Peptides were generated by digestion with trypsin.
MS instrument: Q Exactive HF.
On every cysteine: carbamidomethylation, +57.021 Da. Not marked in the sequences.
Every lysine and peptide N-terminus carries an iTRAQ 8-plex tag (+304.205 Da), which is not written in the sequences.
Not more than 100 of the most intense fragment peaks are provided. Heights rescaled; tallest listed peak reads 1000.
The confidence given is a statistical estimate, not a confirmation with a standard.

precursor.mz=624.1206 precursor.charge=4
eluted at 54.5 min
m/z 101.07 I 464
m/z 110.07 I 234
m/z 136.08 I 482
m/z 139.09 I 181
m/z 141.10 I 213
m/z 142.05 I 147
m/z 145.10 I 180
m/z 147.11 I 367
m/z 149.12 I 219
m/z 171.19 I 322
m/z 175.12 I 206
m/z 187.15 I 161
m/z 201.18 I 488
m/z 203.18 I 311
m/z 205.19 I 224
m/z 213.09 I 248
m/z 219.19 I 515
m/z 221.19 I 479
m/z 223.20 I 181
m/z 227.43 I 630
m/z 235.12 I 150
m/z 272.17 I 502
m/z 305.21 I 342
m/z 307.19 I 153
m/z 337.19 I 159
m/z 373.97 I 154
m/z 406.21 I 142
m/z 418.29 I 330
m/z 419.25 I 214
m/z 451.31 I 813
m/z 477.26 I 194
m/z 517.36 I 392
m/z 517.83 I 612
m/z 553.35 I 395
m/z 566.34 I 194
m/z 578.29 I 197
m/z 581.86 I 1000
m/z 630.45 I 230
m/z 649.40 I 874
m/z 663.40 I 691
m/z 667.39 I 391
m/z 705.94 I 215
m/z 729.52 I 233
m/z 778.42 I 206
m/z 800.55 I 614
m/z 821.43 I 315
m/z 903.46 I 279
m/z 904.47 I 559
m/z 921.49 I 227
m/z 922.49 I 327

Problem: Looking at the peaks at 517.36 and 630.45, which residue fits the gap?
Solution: Peak-to-peak difference 113.09; matches leucine or isoleucine (L/I), residue mass 113.08.

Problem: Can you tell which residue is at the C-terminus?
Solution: The residue is lysine (K).

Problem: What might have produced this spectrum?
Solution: LVLVAPHAGYIFIQTDK
Confidence: 0.99

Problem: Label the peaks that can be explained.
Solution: 581.86: b9 2+; 451.31: y1; 663.40: b10 2+; 800.55: b5; 517.83: b7 2+; 136.08: immonium Y; 101.07: immonium Q; 553.35: b8 2+; 517.36: b2; 667.39: y3; 305.21: cleaved tag; 418.29: b1; 110.07: immonium H; 729.52: b4; 630.45: b3; 778.42: y4-NH3; 566.34: y2

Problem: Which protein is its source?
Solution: Complement C3 (LOC102179374, A0A452ED72), residues 127 to 143.